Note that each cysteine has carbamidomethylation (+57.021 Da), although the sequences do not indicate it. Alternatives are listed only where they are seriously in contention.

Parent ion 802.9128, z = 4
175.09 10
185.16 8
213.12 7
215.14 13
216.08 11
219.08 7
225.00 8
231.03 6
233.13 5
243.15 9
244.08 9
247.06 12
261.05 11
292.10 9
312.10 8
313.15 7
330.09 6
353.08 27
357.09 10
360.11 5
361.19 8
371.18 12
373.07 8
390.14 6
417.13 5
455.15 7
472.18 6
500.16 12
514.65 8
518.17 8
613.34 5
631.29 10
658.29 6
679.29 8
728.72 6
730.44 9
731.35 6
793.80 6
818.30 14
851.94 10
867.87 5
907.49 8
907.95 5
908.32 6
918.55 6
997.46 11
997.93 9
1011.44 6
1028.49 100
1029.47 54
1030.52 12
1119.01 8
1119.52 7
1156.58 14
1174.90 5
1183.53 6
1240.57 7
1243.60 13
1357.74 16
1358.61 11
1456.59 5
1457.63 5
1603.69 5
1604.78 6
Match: ELQFLVLENEYQVFVNSKPICQFAHR
Certainty: 99%
Share of listed intensity explained: 65% | Bonds covered: 19 of 25 | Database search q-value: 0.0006 | Precursor neutral mass: 3207.622 Da | Peptide ends: one end was not made by the enzyme | Residues whose order the peaks leave open: E1-L2, N9-E10, Y11-Q12, P19-I20, Q22-A24
Peak identities: 175.09 [y1+], 215.14 [a2+], 243.15 [b2+], 312.10 [y2+], 353.08 [b3-H2O+], 371.18 [b3+], 500.16 [b4-H2O+], 514.65 [y8++], 518.17 [b4+], 613.34 [b5-H2O+], 631.29 [b5+], 658.29 [y5+], 679.29 [y11++], 730.44 [b6+], 818.30 [y6+], 851.94 [y14++], 867.87 [b14-H2O++], 997.46 [y16++], 1011.44 [y8-NH3+], 1028.49 [y8+], 1029.47 [y8+ 13C], 1119.01 [y18++], 1156.58 [y9+], 1183.53 [y19++], 1240.57 [y20++], 1243.60 [y10+], 1357.74 [y11+], 1358.61 [y11+ 13C], 1456.59 [y12+], 1457.63 [y12+ 13C], 1603.69 [y13+], 1604.78 [y13+ 13C]

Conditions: The protein sample was treated with trypsin for digestion. These are HCD spectra. Fragments were measured at unit resolution, so match them within 0.5 m/z.